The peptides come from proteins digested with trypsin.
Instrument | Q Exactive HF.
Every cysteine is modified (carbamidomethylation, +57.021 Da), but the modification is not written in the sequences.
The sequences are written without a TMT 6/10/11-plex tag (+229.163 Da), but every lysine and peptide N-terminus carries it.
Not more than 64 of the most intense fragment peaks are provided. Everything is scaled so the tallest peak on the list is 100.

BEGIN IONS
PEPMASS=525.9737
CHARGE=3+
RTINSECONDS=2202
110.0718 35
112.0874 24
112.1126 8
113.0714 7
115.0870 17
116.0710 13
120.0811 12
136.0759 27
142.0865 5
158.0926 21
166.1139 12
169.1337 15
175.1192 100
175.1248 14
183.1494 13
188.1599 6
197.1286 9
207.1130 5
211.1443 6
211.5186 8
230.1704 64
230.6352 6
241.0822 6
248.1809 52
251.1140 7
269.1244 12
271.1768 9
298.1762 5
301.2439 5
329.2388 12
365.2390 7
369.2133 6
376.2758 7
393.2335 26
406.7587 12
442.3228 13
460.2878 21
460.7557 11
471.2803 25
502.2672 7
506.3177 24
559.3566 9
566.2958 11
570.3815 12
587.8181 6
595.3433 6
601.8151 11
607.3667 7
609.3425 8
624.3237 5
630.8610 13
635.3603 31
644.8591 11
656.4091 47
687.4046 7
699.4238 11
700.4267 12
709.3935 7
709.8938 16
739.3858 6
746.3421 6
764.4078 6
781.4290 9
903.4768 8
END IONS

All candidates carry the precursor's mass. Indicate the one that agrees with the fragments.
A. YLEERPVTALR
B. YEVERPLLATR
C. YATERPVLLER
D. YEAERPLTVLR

A: YLEERPVTALR. Matched fragment ions of the b and y series: 13 for A, 4 for B, 2 for C and 3 for D.

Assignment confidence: secure, 99%
Ions assigned:
112.0874  imm R-NH3
136.0759  imm Y
158.0926  y1-NH3
169.1337  internal PV-CO
175.1192  y1
197.1286  internal PV
230.1704  intact tag
271.1768  y2-NH3
298.1762  internal PVT
365.2390  a1
369.2133  internal PVTA
393.2335  b1
406.7587  y7++
460.2878  y4
460.7557  b5++
471.2803  y8++
506.3177  b2
559.3566  y5
607.3667  a3
609.3425  b8++
635.3603  b3
644.8591  b9++
656.4091  y6
764.4078  b4
903.4768  b5-NH3